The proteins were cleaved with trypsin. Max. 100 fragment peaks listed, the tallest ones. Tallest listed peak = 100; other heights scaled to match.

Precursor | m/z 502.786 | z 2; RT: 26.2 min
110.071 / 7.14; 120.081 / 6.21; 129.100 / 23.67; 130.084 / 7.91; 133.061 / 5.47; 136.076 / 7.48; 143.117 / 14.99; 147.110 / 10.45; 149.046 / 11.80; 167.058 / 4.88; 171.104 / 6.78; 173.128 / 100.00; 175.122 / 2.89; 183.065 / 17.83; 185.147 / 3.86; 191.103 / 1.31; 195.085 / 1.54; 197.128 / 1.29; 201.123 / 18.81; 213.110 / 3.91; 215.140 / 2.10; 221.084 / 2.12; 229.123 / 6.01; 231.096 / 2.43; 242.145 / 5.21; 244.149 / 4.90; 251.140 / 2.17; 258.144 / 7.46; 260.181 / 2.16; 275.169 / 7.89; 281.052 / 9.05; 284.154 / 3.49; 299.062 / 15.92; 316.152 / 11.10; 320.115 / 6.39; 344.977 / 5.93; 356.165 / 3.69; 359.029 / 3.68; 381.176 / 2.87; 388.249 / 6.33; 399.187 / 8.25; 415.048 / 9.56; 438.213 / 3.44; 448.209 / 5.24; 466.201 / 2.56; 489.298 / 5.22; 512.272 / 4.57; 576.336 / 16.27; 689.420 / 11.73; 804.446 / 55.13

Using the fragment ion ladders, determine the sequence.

The neutral mass calculated from the precursor m/z 502.786 and charge 2+ is 1003.557 Da.

y series | from C-terminus | start H2O + H+ (19.018):
y1 147.110: +128.092 = K
y2 275.169: +128.059 = Q
y3 388.249: +113.080 = L/I
y4 489.298: +101.049 = T
y5 576.336: +87.038 = S
y6 689.420: +113.084 = L/I
y7 804.446: +115.026 = D
Subtracting the last y ion from MH+: 200.12 = a gap, perhaps L/I + S, or T + V

Beginning at a proton (1.007), read the b ions from the N-terminus:
b2 201.123: +200.116 = a gap, perhaps L/I + S, or T + V
b3 316.152: +115.029 = D

That gives [200.116 Da]DLSTLQK; these steps do not settle the rest. Read L as L or I.

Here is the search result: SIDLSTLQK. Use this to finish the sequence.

The gap of 200.116 is SI, calculated 200.116.
The whole peptide comes to 1003.555 Da, against 1003.557 measured.

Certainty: 99%
Fragment ions: a2 (173.128), y7 (804.446), b2 (201.123), y5 (576.336), y6 (689.420), b3 (316.152), y1 (147.110), y1-NH3 (130.084), y2 (275.169), y2-NH3 (258.144), y3 (388.249), y4 (489.298), internal TL (215.140), internal TL-H2O (197.128)